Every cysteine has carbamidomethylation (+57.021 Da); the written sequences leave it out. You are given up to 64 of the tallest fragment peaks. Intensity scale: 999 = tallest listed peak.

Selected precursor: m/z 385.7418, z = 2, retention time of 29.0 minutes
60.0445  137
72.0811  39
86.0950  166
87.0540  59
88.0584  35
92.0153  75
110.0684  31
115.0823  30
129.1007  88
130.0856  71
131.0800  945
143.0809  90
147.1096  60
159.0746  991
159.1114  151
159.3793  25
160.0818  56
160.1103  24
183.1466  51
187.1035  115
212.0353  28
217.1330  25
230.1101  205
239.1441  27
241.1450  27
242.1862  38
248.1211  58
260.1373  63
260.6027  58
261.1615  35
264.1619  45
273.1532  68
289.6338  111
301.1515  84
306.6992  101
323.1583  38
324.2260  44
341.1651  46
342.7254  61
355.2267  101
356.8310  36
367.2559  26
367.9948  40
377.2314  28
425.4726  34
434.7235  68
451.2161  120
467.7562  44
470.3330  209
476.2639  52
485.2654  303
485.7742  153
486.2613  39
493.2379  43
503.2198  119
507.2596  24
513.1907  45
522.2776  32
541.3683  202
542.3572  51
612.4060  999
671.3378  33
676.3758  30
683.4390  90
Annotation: 60.0445: a1 | 86.0950: imm(L/I) | 129.1007: y1-H2O | 130.0856: y1-NH3 | 131.0800: a2 | 143.0809: internal-AA | 159.0746: b2 | 230.1101: b3 | 242.1862: y2-H2O | 273.1532: a4 | 301.1515: b4 | 324.2260: internal-PLL | 377.2314: parent-NH3++ | 470.3330: y4 | 541.3683: y5 | 612.4060: y6 | 683.4390: y7
Top candidate: SAAAPLLK (98%)
Elemental formula: C35H63N9O10 | Monoisotopic mass: 769.4698 Da | Stretches of unproven order: P5-K8

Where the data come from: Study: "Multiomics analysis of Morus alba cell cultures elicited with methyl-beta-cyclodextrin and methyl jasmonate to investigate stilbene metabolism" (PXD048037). Sample origin: Morus alba. Conditions of this sample: material: suspension culture cells; extract: total protein, phenol extraction, tryptic digest. Enzymatic digestion was performed using trypsin. Run on 6550 iFunnel Q-TOF LC/MS, fragmented with CID.